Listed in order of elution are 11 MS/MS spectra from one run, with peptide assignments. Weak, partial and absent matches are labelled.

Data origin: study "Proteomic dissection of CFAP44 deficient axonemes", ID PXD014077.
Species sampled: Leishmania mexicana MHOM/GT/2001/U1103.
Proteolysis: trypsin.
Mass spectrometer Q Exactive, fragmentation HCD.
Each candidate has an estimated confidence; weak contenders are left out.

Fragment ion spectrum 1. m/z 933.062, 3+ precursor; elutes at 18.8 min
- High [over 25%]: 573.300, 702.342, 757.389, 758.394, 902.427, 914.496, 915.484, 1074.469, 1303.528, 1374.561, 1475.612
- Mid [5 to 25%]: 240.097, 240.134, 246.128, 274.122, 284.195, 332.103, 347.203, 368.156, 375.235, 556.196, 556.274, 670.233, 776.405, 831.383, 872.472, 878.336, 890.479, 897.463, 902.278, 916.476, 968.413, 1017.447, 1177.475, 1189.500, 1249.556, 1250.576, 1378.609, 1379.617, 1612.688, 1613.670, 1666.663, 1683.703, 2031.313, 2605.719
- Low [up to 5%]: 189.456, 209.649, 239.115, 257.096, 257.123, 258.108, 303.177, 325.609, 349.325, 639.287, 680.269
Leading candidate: AVLC[Carbamidomethyl]GNC[Carbamidomethyl]SHN[Deamidated]AHTANDGDAEEPETAR - fair, 70% or AVLC[Carbamidomethyl]GNC[Carbamidomethyl]SHNAHTANDGDAEEPETAR selected as M+1 - speculative, 10% or AVLC[Carbamidomethyl]GN[Deamidated]C[Carbamidomethyl]SHNAHTANDGDAEEPETAR - speculative, 10%
The 1 Da shift has two readings: isotope or deamidation.
What each peak is, assuming the first: 573.300 -> y5, 1074.469 -> y10, 902.427 -> y8, 1475.612 -> y14, 702.342 -> y6, 1303.528 -> y12, 1374.561 -> y13, 347.203 -> y3, 1189.500 -> y11, 831.383 -> y7, 1177.475 -> y22^2, 284.195 -> b3, 332.103 -> int(C[Carbamidomethyl]GN), 1017.447 -> y9, 1612.688 -> y15, 1683.703 -> y16, 556.274 -> y5-NH3, 1666.663 -> y16-NH3, 968.413 -> y18^2, 274.122 -> int(LC[Carbamidomethyl]), 246.128 -> int(LC[Carbamidomethyl]-CO), 239.115 -> int(HT)

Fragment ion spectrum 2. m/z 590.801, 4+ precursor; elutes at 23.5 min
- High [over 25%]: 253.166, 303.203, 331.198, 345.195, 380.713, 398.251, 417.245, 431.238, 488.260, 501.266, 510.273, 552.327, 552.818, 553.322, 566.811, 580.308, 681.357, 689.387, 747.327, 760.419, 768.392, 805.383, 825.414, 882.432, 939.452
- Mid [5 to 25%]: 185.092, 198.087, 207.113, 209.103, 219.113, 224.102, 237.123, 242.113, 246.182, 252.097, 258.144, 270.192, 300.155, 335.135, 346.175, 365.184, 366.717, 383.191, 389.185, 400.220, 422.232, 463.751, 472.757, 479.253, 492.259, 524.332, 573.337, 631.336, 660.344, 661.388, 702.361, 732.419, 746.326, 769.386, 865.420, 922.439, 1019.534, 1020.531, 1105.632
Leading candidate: LRQPGHATTGLEGTGGGSTYNGVK selected as M+2 - firm, 99%
Modified residues: none; Molecular formula: C99H160N32O35; Theoretical neutral mass: 2357.1724 Da; Intensity explained: 69%
What each peak is: 510.273 -> b10^2, 417.245 -> y4, 501.266 -> b10-H2O^2, 580.308 -> y5, 552.327 -> b5, 345.195 -> b6^2, 689.387 -> b6, 681.357 -> y6, 939.452 -> y10, 882.432 -> y9, 760.419 -> b7, 303.203 -> y3, 768.392 -> y7, 825.414 -> y8, 380.713 -> b7^2, 398.251 -> b3, 253.166 -> b2-NH3, 431.238 -> b8^2, 566.811 -> b11^2, 631.336 -> b12^2, 270.192 -> b2, 335.135 -> int(YNG), 400.220 -> y4-NH3, 661.388 -> a6, 472.757 -> b9-H2O^2, 246.182 -> y2, 1020.531 -> b10 isotope, 1019.534 -> b10, 422.232 -> b8-H2O^2, 922.439 -> y10-NH3, 524.332 -> a5, 300.155 -> int(GLE), 209.103 -> int(HA)

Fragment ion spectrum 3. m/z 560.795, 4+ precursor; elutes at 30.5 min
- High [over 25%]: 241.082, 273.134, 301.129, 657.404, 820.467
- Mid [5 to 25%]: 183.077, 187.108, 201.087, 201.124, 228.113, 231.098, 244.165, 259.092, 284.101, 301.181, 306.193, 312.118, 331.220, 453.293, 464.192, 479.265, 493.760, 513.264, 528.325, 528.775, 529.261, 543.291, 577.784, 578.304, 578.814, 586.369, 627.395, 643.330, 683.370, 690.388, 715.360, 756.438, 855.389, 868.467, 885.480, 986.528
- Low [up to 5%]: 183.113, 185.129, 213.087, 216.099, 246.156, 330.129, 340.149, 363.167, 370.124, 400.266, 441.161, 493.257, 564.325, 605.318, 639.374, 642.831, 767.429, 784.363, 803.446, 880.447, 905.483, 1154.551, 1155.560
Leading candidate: RKPAWQEEEVTEEVQRPK selected as M+1 - firm, 99%
Modified residues: none; Molecular formula: C97H155N29O32; Theoretical neutral mass: 2238.1393 Da; Intensity explained: 18%
What each peak is: 528.325 -> y4, 627.395 -> y5, 756.438 -> y6, 885.480 -> y7, 986.528 -> y8, 577.784 -> b9^2, 513.264 -> b8^2, 493.760 -> y8^2, 453.293 -> b4, 244.165 -> y2, 1155.560 -> b9 isotope, 1154.551 -> b9, 639.374 -> b5, 400.266 -> y3, 767.429 -> b6

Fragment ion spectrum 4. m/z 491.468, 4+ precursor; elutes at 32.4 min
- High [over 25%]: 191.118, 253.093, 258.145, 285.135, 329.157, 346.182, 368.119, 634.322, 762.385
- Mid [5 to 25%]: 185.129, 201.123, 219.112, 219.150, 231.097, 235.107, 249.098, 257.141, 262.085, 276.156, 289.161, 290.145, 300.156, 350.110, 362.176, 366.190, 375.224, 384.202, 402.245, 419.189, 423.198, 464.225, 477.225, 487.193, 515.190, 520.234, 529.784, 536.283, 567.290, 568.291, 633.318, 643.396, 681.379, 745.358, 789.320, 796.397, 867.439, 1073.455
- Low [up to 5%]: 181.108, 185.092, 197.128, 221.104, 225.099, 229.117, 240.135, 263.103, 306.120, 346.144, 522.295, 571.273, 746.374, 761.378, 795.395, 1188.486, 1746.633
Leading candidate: HDDFHRC[Carbamidomethyl]VEEDFVEK selected as M+1 - good, 90%
Modified residues: carbamidomethylation on C7; Molecular formula: C84H120N24O29S; Theoretical neutral mass: 1960.8374 Da; Intensity explained: 19%
What each peak is: 258.145 -> y2-H2O, 368.119 -> b3, 253.093 -> b2, 276.156 -> y2, 249.098 -> b4-H2O^2, 350.110 -> b3-H2O, 375.224 -> y3, 515.190 -> b4, 487.193 -> a4, 522.295 -> y4, 225.099 -> a2

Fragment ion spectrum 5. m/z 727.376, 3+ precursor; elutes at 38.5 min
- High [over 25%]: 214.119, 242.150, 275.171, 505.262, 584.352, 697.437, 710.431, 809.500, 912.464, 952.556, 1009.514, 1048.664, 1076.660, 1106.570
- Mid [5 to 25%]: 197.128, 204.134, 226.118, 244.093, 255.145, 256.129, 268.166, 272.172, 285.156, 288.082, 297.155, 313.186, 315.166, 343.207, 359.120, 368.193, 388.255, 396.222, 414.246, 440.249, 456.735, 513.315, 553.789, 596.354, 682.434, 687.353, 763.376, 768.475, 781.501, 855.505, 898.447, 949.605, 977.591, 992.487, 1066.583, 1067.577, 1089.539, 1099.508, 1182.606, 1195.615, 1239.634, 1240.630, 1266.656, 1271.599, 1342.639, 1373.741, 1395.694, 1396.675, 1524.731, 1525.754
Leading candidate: VAAAATAVEEAEAQRDAHLAGK selected as M+1 - firm, 99%
Modified residues: none; Molecular formula: C91H151N29O33; Theoretical neutral mass: 2178.1029 Da; Intensity explained: 18%
What each peak is: 242.150 -> b3, 275.171 -> y3, 1067.577 -> y10 isotope, 388.255 -> y4, 1266.656 -> y12, 1395.694 -> y13, 1524.731 -> y14, 313.186 -> b4, 204.134 -> y2, 1066.583 -> y10, 1195.615 -> y11, 596.354 -> y6, 898.447 -> y17^2

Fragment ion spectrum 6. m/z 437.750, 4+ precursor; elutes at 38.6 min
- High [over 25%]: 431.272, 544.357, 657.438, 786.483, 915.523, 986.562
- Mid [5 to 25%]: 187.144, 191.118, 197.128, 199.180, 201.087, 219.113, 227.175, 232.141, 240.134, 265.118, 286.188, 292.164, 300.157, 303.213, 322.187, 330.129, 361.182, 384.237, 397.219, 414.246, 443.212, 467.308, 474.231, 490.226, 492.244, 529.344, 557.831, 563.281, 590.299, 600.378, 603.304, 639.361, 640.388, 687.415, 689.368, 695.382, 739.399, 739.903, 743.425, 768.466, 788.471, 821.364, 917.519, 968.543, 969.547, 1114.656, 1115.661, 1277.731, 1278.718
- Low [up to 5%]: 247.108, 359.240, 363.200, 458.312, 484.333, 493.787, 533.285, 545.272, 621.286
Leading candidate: AVVAEYKAEELIQKR selected as M+1 - firm, 99%
Modified residues: none; Molecular formula: C78H131N21O24; Theoretical neutral mass: 1745.9676 Da; Intensity explained: 67%
What each peak is: 986.562 -> y8, 431.272 -> y3, 915.523 -> y7, 544.357 -> y4, 786.483 -> y6, 657.438 -> y5, 292.164 -> int(YK), 199.180 -> int(LI-CO), 201.087 -> int(AE), 1115.661 -> y9 isotope, 303.213 -> y2, 1114.656 -> y9, 557.831 -> y9^2, 639.361 -> y10^2, 739.903 -> y12^2 isotope, 969.547 -> y8-H2O isotope, 227.175 -> int(LI), 492.244 -> int(AEYK), 286.188 -> y2-NH3, 330.129 -> int(AEE), 739.399 -> y12^2, 768.466 -> y6-H2O, 1277.731 -> y10, 300.157 -> int(VAE), 414.246 -> y3-NH3, 968.543 -> y8-H2O, 443.212 -> int(AEEL), 363.200 -> int(YKA), 493.787 -> y8^2

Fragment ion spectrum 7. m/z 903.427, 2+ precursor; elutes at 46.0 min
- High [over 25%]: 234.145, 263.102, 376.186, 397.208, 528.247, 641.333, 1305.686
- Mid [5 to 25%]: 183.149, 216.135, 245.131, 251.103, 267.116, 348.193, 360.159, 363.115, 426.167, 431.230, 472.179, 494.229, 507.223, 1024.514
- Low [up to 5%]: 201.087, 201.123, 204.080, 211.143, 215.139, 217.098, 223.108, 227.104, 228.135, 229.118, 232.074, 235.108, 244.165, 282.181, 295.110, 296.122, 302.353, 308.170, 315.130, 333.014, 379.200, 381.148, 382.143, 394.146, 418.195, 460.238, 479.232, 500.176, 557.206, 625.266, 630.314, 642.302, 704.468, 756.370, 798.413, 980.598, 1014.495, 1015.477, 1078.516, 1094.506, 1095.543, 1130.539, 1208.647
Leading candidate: C[Carbamidomethyl]AMHPIAPESYPLYR selected as M+1 - fair, 70% or something unlisted - speculative, 30%
What each peak is: 1305.686 -> y11, 1024.514 -> y8, 472.179 -> a4, 363.115 -> b3, 232.074 -> b2, 500.176 -> b4, 1095.543 -> y9, 1208.647 -> y10, 1078.516 -> y9-NH3, 798.413 -> y6, 204.080 -> a2

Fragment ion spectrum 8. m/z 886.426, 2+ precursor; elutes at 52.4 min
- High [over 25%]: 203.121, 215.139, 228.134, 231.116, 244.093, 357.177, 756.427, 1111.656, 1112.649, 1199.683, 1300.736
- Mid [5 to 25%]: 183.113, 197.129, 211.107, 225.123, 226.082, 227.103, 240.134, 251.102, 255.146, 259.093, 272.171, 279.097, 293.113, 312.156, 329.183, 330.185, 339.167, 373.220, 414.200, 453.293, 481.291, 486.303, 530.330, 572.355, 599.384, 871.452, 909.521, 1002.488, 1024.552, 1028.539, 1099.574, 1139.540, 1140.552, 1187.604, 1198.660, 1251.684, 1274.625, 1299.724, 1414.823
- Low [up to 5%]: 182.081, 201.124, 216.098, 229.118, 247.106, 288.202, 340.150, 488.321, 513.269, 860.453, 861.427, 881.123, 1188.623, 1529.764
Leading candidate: MVVN[Deamidated]STHMDPEELLR - tentative, 60% or MVVNSTHMDPEELLR selected as M+1 - speculative, 30%
The 1 Da shift has two readings: isotope or deamidation.
What each peak is, assuming the first: 756.427 -> y6, 203.121 -> a2, 231.116 -> b2, 1002.488 -> y8, 871.452 -> y7, 330.185 -> b3, 530.330 -> y4, 1139.540 -> y9, 288.202 -> y2

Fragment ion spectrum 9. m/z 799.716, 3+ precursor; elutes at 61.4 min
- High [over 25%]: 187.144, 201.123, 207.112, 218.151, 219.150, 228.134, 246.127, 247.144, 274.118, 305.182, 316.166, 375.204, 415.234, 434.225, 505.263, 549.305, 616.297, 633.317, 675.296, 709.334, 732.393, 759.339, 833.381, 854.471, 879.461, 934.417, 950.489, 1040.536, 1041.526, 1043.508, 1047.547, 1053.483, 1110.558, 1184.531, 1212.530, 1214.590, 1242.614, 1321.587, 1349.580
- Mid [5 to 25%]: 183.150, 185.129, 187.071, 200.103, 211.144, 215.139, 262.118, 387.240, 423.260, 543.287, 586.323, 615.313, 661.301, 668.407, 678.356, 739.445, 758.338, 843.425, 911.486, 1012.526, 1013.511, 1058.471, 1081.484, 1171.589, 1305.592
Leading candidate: GSFNWADRFMHPAFVQAESAK selected as M+1 - firm, 99%
Modified residues: none; Molecular formula: C109H154N30O30S; Theoretical neutral mass: 2395.1168 Da; Intensity explained: 49%
What each peak is: 1184.531 -> a10, 1212.530 -> b10, 1349.580 -> b11, 1321.587 -> a11, 316.166 -> int(PAF), 1047.547 -> y10, 879.461 -> y8, 305.182 -> y3, 732.393 -> y7, 675.296 -> b11^2, 505.263 -> y5, 950.489 -> y9, 434.225 -> y4, 616.297 -> y6-NH3, 633.317 -> y6, 218.151 -> y2, 415.234 -> int(PAFV), 274.118 -> b3-H2O, 759.339 -> b13^2, 375.204 -> int(FVQ), 934.417 -> b8, 201.123 -> y2-NH3, 1081.484 -> b9, 615.313 -> y6-H2O

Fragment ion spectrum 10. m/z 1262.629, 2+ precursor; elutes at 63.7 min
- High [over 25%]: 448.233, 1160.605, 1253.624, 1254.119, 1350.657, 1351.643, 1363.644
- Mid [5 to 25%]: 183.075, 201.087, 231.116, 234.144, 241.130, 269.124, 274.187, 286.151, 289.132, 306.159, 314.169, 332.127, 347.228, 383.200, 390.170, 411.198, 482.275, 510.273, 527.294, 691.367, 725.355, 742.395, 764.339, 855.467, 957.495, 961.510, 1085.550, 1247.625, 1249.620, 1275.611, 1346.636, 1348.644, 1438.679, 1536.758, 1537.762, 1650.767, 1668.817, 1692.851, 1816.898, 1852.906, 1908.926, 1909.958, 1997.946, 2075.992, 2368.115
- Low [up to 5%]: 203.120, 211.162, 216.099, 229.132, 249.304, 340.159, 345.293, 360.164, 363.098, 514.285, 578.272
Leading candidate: REAAVSGAITEYDAQSALLEAAMR selected as M+1 - firm, 99%
Modified residues: none; Molecular formula: C106H175N31O38S; Theoretical neutral mass: 2522.2435 Da; Intensity explained: 67%
What each peak is: 1160.605 -> y11, 1363.644 -> b13, 1254.119 -> p-NH3^2 isotope, 448.233 -> y4, 1253.624 -> p-NH3^2, 1085.550 -> b11, 855.467 -> b9, 1346.636 -> b13-NH3, 2075.992 -> b20, 1438.679 -> y13, 286.151 -> b2, 1909.958 -> y18, 527.294 -> b5, 269.124 -> b2-NH3, 1275.611 -> y12, 1668.817 -> y15, 201.087 -> int(EA), 1852.906 -> y17, 411.198 -> b4-NH3, 306.159 -> y2, 314.169 -> int(LEA), 1816.898 -> b18-NH3, 1650.767 -> y15-H2O, 742.395 -> b8, 183.075 -> int(EA-H2O), 961.510 -> y9, 725.355 -> b8-NH3, 510.273 -> b5-NH3, 289.132 -> y2-NH3, 360.164 -> y3-NH3, 340.159 -> b3-NH3, 216.099 -> int(QS)

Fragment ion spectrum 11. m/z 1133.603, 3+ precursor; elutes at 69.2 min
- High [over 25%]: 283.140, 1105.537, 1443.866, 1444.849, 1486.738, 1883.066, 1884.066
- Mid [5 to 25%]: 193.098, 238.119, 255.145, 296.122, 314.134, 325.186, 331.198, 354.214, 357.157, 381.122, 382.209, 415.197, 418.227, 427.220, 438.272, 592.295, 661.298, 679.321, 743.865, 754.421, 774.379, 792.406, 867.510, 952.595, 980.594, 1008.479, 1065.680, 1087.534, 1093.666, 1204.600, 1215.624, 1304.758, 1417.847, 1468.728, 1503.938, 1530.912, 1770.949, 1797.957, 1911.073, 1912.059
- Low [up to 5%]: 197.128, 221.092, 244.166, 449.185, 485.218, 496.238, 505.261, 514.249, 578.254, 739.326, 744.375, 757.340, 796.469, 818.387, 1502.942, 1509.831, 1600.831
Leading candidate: GYC[Carbamidomethyl]PVQLLAGRPTTGLLIPGQVPSELSSSSPSK selected as M+2 - good, 90%
Modified residues: carbamidomethylation on C3; Molecular formula: C149H246N40O48S; Theoretical neutral mass: 3395.7759 Da; Intensity explained: 66%
What each peak is: 1105.537 -> y11, 1486.738 -> y15, 283.140 -> int(PGQ), 1884.066 -> a18 isotope, 1883.066 -> a18, 382.209 -> int(PGQV), 325.186 -> int(PVQ), 331.198 -> y3, 679.321 -> y7, 381.122 -> b3, 1911.073 -> b18, 792.406 -> y8, 357.157 -> int(C[Carbamidomethyl]PV), 1204.600 -> y12, 438.272 -> int(PVQL), 314.134 -> int(PSE), 1087.534 -> y11-H2O, 1215.624 -> b11, 418.227 -> y4, 592.295 -> y6, 193.098 -> a2, 1008.479 -> y10, 1468.728 -> y15-H2O, 1797.957 -> b17, 296.122 -> int(PSE-H2O), 427.220 -> int(PSEL), 743.865 -> y15^2, 485.218 -> int(C[Carbamidomethyl]PVQ), 514.249 -> int(PSELS), 818.387 -> b7, 197.128 -> int(PV), 496.238 -> y10-NH3^2, 505.261 -> y5, 221.092 -> b2